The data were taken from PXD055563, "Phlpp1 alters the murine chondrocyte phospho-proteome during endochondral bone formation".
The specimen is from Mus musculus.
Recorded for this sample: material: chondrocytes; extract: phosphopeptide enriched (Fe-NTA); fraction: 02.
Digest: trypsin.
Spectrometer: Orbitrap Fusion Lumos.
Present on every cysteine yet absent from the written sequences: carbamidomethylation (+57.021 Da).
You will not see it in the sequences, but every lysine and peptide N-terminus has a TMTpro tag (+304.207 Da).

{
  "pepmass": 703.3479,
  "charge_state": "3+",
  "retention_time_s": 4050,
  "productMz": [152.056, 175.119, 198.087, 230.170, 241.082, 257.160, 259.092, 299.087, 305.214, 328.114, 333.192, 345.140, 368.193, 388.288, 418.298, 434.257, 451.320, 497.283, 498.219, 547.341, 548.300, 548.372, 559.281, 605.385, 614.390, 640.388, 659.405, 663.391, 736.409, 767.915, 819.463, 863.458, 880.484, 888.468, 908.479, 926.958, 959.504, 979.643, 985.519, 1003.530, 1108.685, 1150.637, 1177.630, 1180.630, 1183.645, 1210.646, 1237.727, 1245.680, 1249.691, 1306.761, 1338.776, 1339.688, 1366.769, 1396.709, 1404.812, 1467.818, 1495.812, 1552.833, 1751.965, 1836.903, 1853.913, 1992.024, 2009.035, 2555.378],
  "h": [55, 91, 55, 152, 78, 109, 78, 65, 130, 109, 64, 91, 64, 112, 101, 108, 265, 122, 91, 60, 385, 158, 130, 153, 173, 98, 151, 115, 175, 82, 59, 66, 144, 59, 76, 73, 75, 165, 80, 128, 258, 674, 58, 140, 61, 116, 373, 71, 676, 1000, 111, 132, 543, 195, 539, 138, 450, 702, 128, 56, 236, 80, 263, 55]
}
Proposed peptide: LEKEEEEGIS[+79.9663]QE
Confidence in the match: 0.99
Other candidates: none found
Calculated monoisotopic mass: 2107.0219 Da
Neutral mass: 2107.022 Da
Specificity: one end was not made by the enzyme
Residues the ladder does not order: I9-E12
Peak assignments: y2-NH3 (259.092), whole tag (305.214), y3-H3PO4 (345.140), b1 (418.298), b2 (547.341), b8-H2O^2 (767.915), b3 (979.643), b4 (1108.685), b5 (1237.727), a6 (1338.776), b6 (1366.769), a7 (1467.818), b7 (1495.812), b8 (1552.833)